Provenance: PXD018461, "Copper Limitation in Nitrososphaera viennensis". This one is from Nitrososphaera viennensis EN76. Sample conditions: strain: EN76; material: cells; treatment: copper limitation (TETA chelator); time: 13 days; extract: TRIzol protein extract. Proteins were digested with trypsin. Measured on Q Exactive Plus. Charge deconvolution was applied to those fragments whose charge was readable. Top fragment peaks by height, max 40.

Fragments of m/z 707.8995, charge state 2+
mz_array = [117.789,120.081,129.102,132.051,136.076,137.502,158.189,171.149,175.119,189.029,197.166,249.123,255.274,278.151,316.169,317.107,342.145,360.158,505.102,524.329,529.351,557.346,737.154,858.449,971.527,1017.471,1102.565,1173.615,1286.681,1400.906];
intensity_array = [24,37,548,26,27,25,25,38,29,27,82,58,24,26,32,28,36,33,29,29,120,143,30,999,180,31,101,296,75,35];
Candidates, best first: {"KLAMIPVEC(+57.02)VVR": 0.99}
Modifications: carbamidomethylation on C9; Molecular formula: C62H111N17O16S2; Calculated mass: 1413.7836 Da; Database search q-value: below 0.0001; Taxon: Nitrososphaera viennensis; Precursor neutral mass: 1413.784 Da; Stretches of unproven order: P6-V11
Interpreted peaks:
858.449 y(7)
1173.615 y(10)
971.527 y(8)
557.346 b(5)
529.351 a(5)
1102.565 y(9)
1286.681 y(11)
316.169 int. LAM
175.119 y(1)